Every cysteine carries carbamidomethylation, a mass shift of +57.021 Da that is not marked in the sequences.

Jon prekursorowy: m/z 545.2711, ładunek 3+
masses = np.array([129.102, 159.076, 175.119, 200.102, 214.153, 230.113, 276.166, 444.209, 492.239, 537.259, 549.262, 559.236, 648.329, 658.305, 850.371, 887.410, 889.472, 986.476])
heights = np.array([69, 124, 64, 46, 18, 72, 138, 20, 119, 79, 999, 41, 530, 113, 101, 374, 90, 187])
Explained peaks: 175.119 is y1 | 276.166 is y2 | 492.239 is y4 | 549.262 is y5 | 648.329 is y6 | 159.076 is b2 | 230.113 is b3 | 887.410 is b9 | 444.209 is b9++ | 986.476 is b10
ID: TGAVKEGDEVVGSETR
Conf.: confident, 99%
Modified residues: none
Chemical formula: C66H112N20O28
Backbone bonds with an ion: 8 of 15
From protein: Protein RecA (recA, Q88ME4)
Location: 227-242
Order taken from the database: T1-G2, V4-E9, S13-E14

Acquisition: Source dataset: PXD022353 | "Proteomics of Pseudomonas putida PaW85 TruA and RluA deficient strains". In terms of species, the sample is from Pseudomonas putida KT2440. Sample conditions: strain: PaW85 (KT2440 isogenic); material: whole cells; genotype: rluA deletion; medium: M9 glucose + casamino acids; time: mid-log phase. The protease here was trypsin. Data acquired on LTQ Orbitrap XL.